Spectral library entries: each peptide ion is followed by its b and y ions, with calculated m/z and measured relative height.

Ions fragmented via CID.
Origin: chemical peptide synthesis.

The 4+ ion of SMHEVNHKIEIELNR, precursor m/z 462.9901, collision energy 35
175.119 6 y1
201.627 7 y3(2+)
219.080 10 b2
243.094 4 b4(2+)
266.148 2 y4(2+)
279.122 4 b7(3+)
289.162 22 y2
292.628 2 b5(2+)
322.690 4 y5(2+)
338.870 3 y8(3+)
349.650 3 b6(2+)
356.139 5 b3
384.556 18 y9(3+)
387.211 11 y6(2+)
402.246 100 y3
418.179 5 b7(2+)
422.570 3 y10(3+)
440.224 38 b11(3+)
443.753 9 y7(2+)
455.593 5 y11(3+)
482.227 4 b8(2+)
483.238 27 b12(3+)
485.181 7 b4
498.607 10 y12(3+)
507.801 31 y8(2+)
520.933 13 b13(3+)
531.289 45 y4
538.769 46 b9(2+)
544.294 96 y13(3+)
558.947 1 b14(3+)
576.330 11 y9(2+)
584.250 6 b5
587.974 10 y14(3+)
603.290 19 b10(2+)
633.352 5 y10(2+)
644.373 12 y5
659.832 26 b11(2+)
682.886 6 y11(2+)
698.293 4 b6
724.354 16 b12(2+)
773.415 2 y6
835.352 2 b7
886.499 3 y7

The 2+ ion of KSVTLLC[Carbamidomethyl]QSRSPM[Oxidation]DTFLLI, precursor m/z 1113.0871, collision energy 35
529.334 2 b5
587.324 2 b10(2+)
606.386 3 y5
642.419 5 b6
712.366 1 y12(2+)
721.413 2 y6
802.449 8 b7
810.398 13 b14(2+)
848.923 2 y14(2+)
860.921 5 b15(2+)
868.448 3 y7
930.508 4 b8
934.456 24 b16(2+)
965.501 9 y8
990.998 84 b17(2+)
1017.540 5 b9
1047.540 100 b18(2+)
1049.040 12 y18(2+)
1052.533 5 y9
1173.641 15 b10
1208.634 4 y10
1260.673 12 b11
1295.666 6 y11
1423.725 3 y12
1504.761 2 b13
1583.756 6 y13
1619.788 7 b14
1696.840 2 y14
1809.924 1 y15

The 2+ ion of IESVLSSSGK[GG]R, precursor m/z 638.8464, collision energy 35
243.134 13 b2
324.675 1 y5(2+)
330.166 7 b3
417.257 7 y2
424.733 9 y7(2+)
429.234 23 b4
474.278 29 y3
517.783 30 y9(2+)
542.318 8 b5
551.791 4 b10(2+)
561.310 23 y4
582.304 89 y10(2+)
629.350 100 b6
648.342 30 y5
716.383 5 b7
735.374 76 y6
803.415 5 b8
848.458 38 y7
860.436 2 b9
947.527 5 y8
1034.559 16 y9
1102.574 7 b10
1163.601 1 y10

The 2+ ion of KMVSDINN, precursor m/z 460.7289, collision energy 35
133.061 10 y1
247.104 40 y2
260.143 10 b2
337.681 1 b6(2+)
359.211 78 b3
360.188 30 y3
394.702 16 b7(2+)
446.243 28 b4
475.215 8 y4
561.270 28 b5
562.247 59 y5
661.315 16 y6
674.354 81 b6
788.397 100 b7
792.356 3 y7

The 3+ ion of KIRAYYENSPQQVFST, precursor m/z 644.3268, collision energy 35
207.098 2 y2
354.166 2 y3
519.772 1 b8(2+)
563.288 2 b9(2+)
632.388 100 b5
675.844 2 b11(2+)
739.873 7 b12(2+)
789.407 38 b13(2+)
862.941 45 b14(2+)
906.457 17 b15(2+)

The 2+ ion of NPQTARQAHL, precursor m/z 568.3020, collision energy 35
269.161 12 y2
340.198 6 y3
398.707 2 b7(2+)
398.725 1 y7(2+)
434.225 6 b8(2+)
441.209 2 b4
462.754 15 y8(2+)
468.257 3 y4
502.755 100 b9(2+)
511.281 78 y9(2+)
512.246 12 b5
624.358 5 y5
668.347 3 b6
695.395 8 y6
796.406 19 b7
867.443 38 b8
924.501 3 y8

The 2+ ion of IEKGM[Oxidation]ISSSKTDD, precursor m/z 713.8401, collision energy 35
243.134 2 b2
371.229 2 b3
428.250 2 b4
478.214 10 y4
539.284 11 b10(2+)
565.246 9 y5
575.286 8 b5
589.808 22 b11(2+)
592.777 51 y11(2+)
647.321 100 b12(2+)
652.278 15 y6
657.298 18 y12(2+)
688.370 18 b6
739.310 32 y7
775.402 4 b7
852.395 10 y8
862.434 3 b8
949.466 10 b9
999.430 5 y9
1056.451 21 y10
1077.561 14 b10
1184.546 11 y11

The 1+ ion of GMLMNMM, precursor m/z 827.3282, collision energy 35
281.099 2 y2
302.153 5 b3
395.142 9 y3
433.194 8 b4
526.182 12 y4
547.237 22 b5
639.266 19 y5
678.277 100 b6

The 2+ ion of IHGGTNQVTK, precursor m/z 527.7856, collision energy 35
248.160 3 y2
251.150 38 b2
308.172 3 b3
454.733 2 b9(2+)
466.241 1 b5
471.244 56 y9(2+)
690.378 2 y6
708.342 2 b7
747.400 7 y7
804.421 100 y8
807.411 5 b8
908.458 3 b9

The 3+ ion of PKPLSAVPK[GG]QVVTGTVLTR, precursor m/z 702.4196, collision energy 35
226.155 17 b2
244.663 2 y4(2+)
262.166 1 b5(2+)
276.167 4 y2
295.187 1 y5(2+)
323.208 2 b3
374.222 5 y7(2+)
389.251 8 y3
395.745 3 b8(2+)
436.292 4 b4
473.290 4 y9(2+)
488.319 7 y4
516.814 7 b9(2+)
523.324 7 b5
537.319 5 y10(2+)
580.843 26 b10(2+)
589.367 37 y5
594.361 7 b6
630.377 53 b11(2+)
646.388 41 y6
658.388 36 y11(2+)
679.911 43 b12(2+)
693.429 77 b7
706.915 19 y12(2+)
730.435 28 b13(2+)
747.436 53 y7
756.449 15 y13(2+)
758.946 6 b14(2+)
790.482 4 b8
791.967 6 y14(2+)
809.470 8 b15(2+)
835.483 7 y15(2+)
846.504 52 y8
859.004 5 b16(2+)
892.025 5 y16(2+)
915.546 9 b17(2+)
940.552 100 y17(2+)
945.573 23 y9
966.070 6 b18(2+)
1004.599 2 y18(2+)
1032.620 5 b9
1073.631 11 y10
1160.679 2 b10
1412.822 14 y12

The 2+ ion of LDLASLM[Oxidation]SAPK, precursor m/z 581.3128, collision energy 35
229.118 11 b2
244.166 32 y2
315.203 8 y3
342.202 23 b3
402.235 15 y4
410.715 3 y8(2+)
413.239 22 b4
467.257 52 y9(2+)
500.271 8 b5
524.771 4 y10(2+)
549.270 28 y5
613.356 7 b6
662.354 24 y6
749.386 100 y7
760.391 9 b7
820.423 57 y8
847.423 9 b8
918.460 38 b9
933.507 26 y9
1015.513 2 b10
1048.534 4 y10